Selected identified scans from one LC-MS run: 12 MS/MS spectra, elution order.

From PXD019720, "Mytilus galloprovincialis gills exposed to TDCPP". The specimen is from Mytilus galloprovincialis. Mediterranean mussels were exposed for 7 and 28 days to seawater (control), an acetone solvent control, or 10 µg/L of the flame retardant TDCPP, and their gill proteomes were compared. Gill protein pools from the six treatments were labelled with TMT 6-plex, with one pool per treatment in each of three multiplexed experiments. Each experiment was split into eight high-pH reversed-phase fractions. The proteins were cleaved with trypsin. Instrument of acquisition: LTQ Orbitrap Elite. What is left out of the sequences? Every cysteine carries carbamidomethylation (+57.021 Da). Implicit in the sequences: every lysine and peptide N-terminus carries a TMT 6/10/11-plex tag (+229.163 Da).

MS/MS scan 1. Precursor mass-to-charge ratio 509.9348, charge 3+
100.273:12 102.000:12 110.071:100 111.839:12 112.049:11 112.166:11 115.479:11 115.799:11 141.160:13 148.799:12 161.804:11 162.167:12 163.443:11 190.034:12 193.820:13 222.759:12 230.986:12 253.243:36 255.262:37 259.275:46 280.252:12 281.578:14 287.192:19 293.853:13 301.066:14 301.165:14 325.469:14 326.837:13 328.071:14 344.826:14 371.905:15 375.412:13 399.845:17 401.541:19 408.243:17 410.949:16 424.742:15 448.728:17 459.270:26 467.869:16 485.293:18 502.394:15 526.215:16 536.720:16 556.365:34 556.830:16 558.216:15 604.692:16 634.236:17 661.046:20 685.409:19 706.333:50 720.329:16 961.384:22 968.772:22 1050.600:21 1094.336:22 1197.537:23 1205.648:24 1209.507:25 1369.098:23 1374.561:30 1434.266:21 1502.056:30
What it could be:
1. GPTVTHCSAGVGR, probability 0.90
PTMs: only the fixed ones | Chemical formula: C60[13C]4H107N20[15N]O20S | Precursor mass error: -0.1 ppm | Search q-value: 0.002
Explained peaks: 110.07 -> immonium H | 287.19 -> b1 | 459.27 -> y5 | 485.29 -> b3 | 685.41 -> b5 | 706.33 -> y7

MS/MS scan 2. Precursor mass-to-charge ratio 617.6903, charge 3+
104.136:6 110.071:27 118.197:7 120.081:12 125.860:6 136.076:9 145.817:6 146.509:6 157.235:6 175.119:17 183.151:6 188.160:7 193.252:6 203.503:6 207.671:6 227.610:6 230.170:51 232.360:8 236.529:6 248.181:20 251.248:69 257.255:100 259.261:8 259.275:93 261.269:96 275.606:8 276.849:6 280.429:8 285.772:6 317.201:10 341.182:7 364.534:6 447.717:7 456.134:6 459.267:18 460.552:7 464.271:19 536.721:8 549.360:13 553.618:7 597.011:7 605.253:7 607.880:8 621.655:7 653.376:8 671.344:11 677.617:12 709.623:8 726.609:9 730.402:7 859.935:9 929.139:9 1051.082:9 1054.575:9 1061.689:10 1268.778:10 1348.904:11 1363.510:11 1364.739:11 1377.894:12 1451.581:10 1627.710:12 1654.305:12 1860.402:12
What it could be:
1. SFIM[Oxidation]VKPDGVQR, probability 0.90
PTMs: oxidation on M4 | Chemical formula: C77[13C]8H141N19[15N]2O22S | Precursor mass error: +0.0 ppm | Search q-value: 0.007
Explained peaks: 120.08 -> immonium F | 175.12 -> y1 | 230.17 -> cleaved tag | 317.20 -> b1 | 459.27 -> y4 | 464.27 -> b2 | 549.36 -> a3 | 671.34 -> y6

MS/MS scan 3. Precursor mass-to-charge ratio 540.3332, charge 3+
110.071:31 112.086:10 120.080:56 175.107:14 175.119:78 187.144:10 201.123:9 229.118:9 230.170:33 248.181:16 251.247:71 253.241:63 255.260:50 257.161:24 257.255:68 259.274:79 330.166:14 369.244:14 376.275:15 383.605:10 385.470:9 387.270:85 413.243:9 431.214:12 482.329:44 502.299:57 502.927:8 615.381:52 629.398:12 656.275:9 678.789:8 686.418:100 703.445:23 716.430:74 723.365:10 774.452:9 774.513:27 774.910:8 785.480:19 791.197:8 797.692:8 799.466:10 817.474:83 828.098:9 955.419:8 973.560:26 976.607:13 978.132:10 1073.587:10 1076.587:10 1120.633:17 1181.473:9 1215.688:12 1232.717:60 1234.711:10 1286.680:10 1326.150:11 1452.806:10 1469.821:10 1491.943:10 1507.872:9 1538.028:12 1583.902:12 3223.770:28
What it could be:
1. RLFGVTTLDIVR, probability 0.99
PTMs: only the fixed ones | Chemical formula: C71[13C]4H128N19[15N]O19 | Precursor mass error: +0.5 ppm | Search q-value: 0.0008
Explained peaks: 112.09 -> immonium R-NH3 | 120.08 -> immonium F | 175.12 -> y1 | 201.12 -> int. VT | 229.12 -> int. LD | 230.17 -> cleaved tag | 257.16 -> y2-NH3 | 330.17 -> int. TLD | 387.27 -> y3 | 431.21 -> int. TTLD | 482.33 -> b2-NH3 | 502.30 -> y4 | 615.38 -> y5 | 629.40 -> b3-NH3 | 686.42 -> b4-NH3 | 703.45 -> b4 | 716.43 -> y6 | 785.48 -> b5-NH3 | 799.47 -> y7-H2O | 817.47 -> y7 | 973.56 -> y9 | 1120.63 -> y10 | 1215.69 -> b9-NH3 | 1232.72 -> b9

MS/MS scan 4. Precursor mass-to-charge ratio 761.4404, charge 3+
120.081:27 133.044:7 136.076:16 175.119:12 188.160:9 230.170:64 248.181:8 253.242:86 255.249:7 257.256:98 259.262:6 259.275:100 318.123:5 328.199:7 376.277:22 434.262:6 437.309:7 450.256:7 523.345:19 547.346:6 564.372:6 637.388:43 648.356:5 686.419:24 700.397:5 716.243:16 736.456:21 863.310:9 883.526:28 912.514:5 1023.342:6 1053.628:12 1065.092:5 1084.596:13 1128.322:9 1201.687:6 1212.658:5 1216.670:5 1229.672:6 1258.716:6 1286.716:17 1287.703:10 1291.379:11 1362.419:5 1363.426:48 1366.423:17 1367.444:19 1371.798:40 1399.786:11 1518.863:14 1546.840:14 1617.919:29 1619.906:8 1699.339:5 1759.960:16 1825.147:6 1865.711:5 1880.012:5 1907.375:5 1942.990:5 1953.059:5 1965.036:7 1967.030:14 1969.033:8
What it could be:
1. GFLRPETAQGIFVNFK, probability 0.99
PTMs: only the fixed ones | Chemical formula: C102[13C]8H170N24[15N]2O26 | Precursor mass error: +0.2 ppm | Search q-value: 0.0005
Explained peaks: 120.08 -> immonium F | 230.17 -> cleaved tag | 376.28 -> y1 | 434.26 -> b2 | 523.35 -> y2 | 547.35 -> b3 | 637.39 -> y3 | 686.42 -> b4-NH3 | 700.40 -> b11^2+ | 736.46 -> y4 | 883.53 -> y5 | 912.51 -> b6-NH3 | 1053.63 -> y7 | 1084.60 -> b8-NH3 | 1201.69 -> a9 | 1212.66 -> b9-NH3 | 1229.67 -> b9 | 1258.72 -> a10 | 1286.72 -> b10 | 1371.80 -> a11 | 1399.79 -> b11 | 1518.86 -> a12 | 1546.84 -> b12 | 1759.96 -> b14

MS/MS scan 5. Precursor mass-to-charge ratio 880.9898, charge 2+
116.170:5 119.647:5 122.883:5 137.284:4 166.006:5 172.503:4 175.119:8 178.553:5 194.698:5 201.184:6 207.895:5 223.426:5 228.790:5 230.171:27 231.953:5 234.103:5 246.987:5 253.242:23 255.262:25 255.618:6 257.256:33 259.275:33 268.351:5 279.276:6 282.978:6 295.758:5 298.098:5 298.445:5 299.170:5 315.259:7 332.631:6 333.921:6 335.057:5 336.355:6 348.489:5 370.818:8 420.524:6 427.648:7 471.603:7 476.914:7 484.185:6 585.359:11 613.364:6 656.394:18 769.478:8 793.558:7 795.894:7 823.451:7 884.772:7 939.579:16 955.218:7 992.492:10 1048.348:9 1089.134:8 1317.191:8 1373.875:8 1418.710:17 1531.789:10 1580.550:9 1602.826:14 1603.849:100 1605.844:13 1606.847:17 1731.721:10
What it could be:
1. LGANAILGVSMAVCR, probability 0.90
PTMs: only the fixed ones | Chemical formula: C72[13C]4H134N21[15N]O21S2 | Precursor mass error: +0.6 ppm | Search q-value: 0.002
Explained peaks: 175.12 -> y1 | 230.17 -> cleaved tag | 315.26 -> a1 | 585.36 -> b4 | 656.39 -> b5 | 769.48 -> b6 | 939.58 -> b8 | 992.49 -> y9 | 1418.71 -> y14

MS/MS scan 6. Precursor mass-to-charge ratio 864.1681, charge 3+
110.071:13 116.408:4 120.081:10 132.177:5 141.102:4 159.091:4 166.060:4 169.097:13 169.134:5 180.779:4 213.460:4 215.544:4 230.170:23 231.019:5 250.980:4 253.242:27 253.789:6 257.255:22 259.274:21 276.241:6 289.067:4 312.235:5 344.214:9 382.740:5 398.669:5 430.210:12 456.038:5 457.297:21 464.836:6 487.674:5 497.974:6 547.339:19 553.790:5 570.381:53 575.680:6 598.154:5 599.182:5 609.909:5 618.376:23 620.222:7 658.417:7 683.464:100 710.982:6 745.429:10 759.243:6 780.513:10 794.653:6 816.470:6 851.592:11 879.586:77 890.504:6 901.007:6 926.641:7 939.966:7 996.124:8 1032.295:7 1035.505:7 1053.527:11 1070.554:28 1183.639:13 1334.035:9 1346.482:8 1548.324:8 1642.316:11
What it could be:
1. NLILPVPAFNVINGGSHAGNK, probability 0.99
PTMs: only the fixed ones | Chemical formula: C112[13C]8H194N30[15N]2O31 | Precursor mass error: +1.1 ppm | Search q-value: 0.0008
Explained peaks: 110.07 -> immonium H | 120.08 -> immonium F | 141.10 -> int. PA-CO | 169.10 -> int. PA | 230.17 -> cleaved tag | 344.21 -> b1 | 430.21 -> int. PAFN | 457.30 -> b2 | 547.34 -> y3 | 570.38 -> b3 | 618.38 -> y4 | 683.46 -> b4 | 780.51 -> b5 | 851.59 -> a6 | 879.59 -> b6 | 1053.53 -> y9-NH3 | 1070.55 -> y9 | 1183.64 -> y10

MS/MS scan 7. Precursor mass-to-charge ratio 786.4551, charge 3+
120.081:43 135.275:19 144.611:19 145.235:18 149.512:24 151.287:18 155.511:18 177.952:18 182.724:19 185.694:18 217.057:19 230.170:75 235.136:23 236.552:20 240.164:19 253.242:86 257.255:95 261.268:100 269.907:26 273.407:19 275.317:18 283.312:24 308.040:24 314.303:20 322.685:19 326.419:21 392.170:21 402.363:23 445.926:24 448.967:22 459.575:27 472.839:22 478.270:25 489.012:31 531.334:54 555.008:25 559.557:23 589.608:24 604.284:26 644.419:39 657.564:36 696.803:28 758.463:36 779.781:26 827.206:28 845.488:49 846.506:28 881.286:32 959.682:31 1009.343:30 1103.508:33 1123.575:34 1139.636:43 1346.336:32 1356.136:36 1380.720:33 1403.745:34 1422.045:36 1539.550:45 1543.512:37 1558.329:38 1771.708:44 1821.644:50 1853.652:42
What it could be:
1. STLINSLFLTDLYKDR, probability 0.90
PTMs: only the fixed ones | Chemical formula: C102[13C]8H179N23[15N]2O31 | Precursor mass error: +1.1 ppm | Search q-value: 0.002
Explained peaks: 120.08 -> immonium F | 230.17 -> cleaved tag | 531.33 -> b3 | 644.42 -> b4 | 758.46 -> b5 | 845.49 -> b6 | 1139.64 -> y7

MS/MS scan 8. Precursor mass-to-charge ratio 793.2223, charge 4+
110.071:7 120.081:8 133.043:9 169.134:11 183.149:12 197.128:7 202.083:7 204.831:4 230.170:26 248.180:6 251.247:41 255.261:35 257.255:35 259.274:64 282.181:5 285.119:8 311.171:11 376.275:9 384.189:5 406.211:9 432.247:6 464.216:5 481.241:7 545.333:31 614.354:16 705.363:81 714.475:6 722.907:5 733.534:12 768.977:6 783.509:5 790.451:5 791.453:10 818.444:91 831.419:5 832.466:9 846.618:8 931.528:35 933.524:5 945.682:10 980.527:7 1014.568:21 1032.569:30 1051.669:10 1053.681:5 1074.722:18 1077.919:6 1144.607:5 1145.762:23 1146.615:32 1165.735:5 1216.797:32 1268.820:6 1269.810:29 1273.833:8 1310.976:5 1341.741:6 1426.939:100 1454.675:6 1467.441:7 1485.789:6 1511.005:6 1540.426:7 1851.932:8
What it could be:
1. AMICIITNPVNSTVPIAAEVLKK, probability 0.99
PTMs: only the fixed ones | Chemical formula: C134[13C]12H252N31[15N]3O38S2 | Precursor mass error: +0.4 ppm | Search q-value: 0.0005
Explained peaks: 133.04 -> immonium C(cam) | 169.13 -> int. PV-CO | 197.13 -> int. PV | 202.08 -> int. NS | 230.17 -> cleaved tag | 282.18 -> int. PIA | 311.17 -> int. NPV | 376.28 -> y1 | 432.25 -> b2 | 545.33 -> b3 | 705.36 -> b4 | 733.53 -> y2 | 790.45 -> a5 | 818.44 -> b5 | 846.62 -> y3 | 931.53 -> b6 | 945.68 -> y4 | 1014.57 -> b7-H2O | 1032.57 -> b7 | 1074.72 -> y5 | 1145.76 -> y6 | 1146.62 -> b8 | 1216.80 -> y7 | 1426.94 -> y9

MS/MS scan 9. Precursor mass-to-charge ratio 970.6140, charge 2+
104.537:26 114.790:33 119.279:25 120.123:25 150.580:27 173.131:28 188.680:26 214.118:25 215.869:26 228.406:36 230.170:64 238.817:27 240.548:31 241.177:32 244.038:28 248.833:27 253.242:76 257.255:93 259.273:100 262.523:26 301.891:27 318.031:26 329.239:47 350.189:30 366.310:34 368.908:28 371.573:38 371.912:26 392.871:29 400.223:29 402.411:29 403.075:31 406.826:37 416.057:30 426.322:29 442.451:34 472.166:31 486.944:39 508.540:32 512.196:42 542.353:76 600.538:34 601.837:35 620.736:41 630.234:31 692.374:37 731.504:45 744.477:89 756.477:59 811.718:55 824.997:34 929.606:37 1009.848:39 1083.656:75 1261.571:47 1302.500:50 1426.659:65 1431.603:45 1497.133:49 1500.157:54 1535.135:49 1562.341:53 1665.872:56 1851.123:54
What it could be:
1. VVNLTLVDLPGLTK, probability 0.90
PTMs: only the fixed ones | Chemical formula: C84[13C]8H160N18[15N]2O24 | Precursor mass error: +0.6 ppm | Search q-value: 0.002
Explained peaks: 230.17 -> cleaved tag | 329.24 -> b1 | 542.35 -> b3 | 744.48 -> y5 | 756.48 -> b5 | 1083.66 -> b8

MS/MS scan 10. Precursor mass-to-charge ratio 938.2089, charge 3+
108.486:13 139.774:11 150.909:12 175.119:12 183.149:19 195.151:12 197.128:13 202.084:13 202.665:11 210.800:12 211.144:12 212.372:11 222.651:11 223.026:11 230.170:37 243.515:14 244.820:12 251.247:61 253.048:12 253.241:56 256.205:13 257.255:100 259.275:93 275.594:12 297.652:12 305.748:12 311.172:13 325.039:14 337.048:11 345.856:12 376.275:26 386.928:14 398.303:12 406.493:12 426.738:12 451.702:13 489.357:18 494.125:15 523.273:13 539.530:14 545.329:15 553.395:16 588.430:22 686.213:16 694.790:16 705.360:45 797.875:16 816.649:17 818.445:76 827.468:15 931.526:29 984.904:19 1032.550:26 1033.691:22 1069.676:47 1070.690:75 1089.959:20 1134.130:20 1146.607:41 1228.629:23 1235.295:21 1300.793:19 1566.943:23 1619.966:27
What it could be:
1. AMICIITNPVNSTVPIAAEVLK, probability 0.90
PTMs: only the fixed ones | Chemical formula: C120[13C]8H220N28[15N]2O35S2 | Precursor mass error: +1.5 ppm | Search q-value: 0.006
Explained peaks: 230.17 -> cleaved tag | 311.17 -> int. NPV | 376.28 -> y1 | 489.36 -> y2 | 545.33 -> b3 | 588.43 -> y3 | 705.36 -> b4 | 818.45 -> b5 | 931.53 -> b6 | 1069.68 -> y8 | 1146.61 -> b8

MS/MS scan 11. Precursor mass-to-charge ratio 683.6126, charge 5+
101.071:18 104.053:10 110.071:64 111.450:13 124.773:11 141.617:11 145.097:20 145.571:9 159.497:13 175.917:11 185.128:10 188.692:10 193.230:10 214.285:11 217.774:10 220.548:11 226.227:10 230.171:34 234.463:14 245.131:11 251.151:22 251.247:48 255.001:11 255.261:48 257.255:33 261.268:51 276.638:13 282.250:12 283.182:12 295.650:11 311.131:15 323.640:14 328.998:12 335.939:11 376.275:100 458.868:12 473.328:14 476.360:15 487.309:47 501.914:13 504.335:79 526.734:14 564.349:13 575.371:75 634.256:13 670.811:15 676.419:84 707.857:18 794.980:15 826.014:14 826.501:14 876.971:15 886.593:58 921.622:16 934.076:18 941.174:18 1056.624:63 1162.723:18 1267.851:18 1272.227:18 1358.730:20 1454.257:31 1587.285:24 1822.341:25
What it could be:
1. KWLPAGDALLQMIVIHLPSPVTAQK, probability 0.90
PTMs: only the fixed ones | Chemical formula: C151[13C]12H268N35[15N]3O38S | Precursor mass error: +0.7 ppm | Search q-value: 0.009
Explained peaks: 101.07 -> immonium Q | 104.05 -> immonium M | 110.07 -> immonium H | 230.17 -> cleaved tag | 376.28 -> y1 | 487.31 -> y2-NH3 | 504.34 -> y2 | 575.37 -> y3 | 676.42 -> y4 | 826.50 -> b11^2+ | 886.59 -> b3 | 1056.62 -> y8

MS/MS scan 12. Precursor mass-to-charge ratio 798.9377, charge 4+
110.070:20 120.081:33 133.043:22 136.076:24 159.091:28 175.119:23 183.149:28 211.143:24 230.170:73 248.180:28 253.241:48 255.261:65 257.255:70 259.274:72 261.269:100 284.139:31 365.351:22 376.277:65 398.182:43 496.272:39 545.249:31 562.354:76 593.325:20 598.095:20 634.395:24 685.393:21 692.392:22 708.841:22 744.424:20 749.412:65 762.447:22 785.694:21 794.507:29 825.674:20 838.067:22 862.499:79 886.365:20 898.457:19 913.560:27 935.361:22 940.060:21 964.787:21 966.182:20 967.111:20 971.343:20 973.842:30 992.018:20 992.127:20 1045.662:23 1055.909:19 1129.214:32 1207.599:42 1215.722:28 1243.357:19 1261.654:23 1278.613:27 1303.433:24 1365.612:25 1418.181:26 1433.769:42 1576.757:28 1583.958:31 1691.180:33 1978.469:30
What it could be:
1. HEPVGICGQIIPWNFPLLMQAWK, probability 0.90
PTMs: only the fixed ones | Chemical formula: C145[13C]8H232N34[15N]2O34S2 | Precursor mass error: +1.1 ppm | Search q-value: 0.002
Explained peaks: 110.07 -> immonium H | 120.08 -> immonium F | 133.04 -> immonium C(cam) | 159.09 -> immonium W | 230.17 -> cleaved tag | 376.28 -> y1 | 398.18 -> int. PWN | 496.27 -> b2 | 545.25 -> int. PWNF | 562.35 -> y2 | 593.33 -> b3 | 692.39 -> b4 | 744.42 -> y4-NH3 | 749.41 -> b5 | 862.50 -> b6 | 1207.60 -> b9 | 1215.72 -> y8 | 1433.77 -> b11